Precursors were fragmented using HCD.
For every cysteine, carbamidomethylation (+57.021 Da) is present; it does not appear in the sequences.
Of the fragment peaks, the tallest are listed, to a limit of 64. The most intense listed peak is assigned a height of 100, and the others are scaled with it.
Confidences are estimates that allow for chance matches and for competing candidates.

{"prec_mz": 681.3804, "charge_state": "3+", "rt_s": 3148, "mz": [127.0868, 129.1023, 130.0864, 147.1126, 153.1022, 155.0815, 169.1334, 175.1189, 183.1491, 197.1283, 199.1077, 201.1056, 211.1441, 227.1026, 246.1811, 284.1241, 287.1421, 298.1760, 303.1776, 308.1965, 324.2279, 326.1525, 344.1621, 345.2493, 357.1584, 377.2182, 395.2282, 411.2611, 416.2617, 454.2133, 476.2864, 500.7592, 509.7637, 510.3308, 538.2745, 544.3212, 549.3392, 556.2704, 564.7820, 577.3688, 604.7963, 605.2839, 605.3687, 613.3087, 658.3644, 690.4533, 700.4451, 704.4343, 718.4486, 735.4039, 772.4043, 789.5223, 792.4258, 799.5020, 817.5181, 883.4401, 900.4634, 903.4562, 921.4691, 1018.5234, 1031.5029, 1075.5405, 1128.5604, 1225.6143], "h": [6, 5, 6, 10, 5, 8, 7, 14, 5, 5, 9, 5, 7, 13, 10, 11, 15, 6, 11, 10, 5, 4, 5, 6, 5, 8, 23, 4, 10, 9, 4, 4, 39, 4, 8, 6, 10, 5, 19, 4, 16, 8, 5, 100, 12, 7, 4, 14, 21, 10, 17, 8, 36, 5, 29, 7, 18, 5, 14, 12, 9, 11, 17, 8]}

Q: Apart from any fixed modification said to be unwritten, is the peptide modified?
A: No, there is none to report.

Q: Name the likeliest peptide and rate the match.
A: VPPLSPLLPPMQNNQIQR - secure, 99%

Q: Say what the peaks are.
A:
175.1189  y1
303.1776  y2
416.2617  y3
544.3212  y4
658.3644  y5
772.4043  y6
900.4634  y7
1031.5029  y8
1128.5604  y9
564.7820  y9 2+
1225.6143  y10
613.3087  y10 2+
197.1283  b2
704.4343  b7
817.5181  b8
883.4401  y7-NH3
556.2704  y9-NH3 2+
604.7963  y10-NH3 2+
476.2864  b5-H2O
799.5020  b8-H2O
169.1334  a2
789.5223  a8
183.1491  internal PL-CO
211.1441  internal PL
298.1760  internal PLS
308.1965  internal PPL
324.2279  internal PLL
326.1525  internal PPM
357.1584  internal PMQ
395.2282  internal PPLS
411.2611  internal LSPL
454.2133  internal PPMQ
605.3687  internal PPLSPL

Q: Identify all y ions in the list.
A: y1, y2, y3, y4, y5, y6, y7, y8, y9 and y10.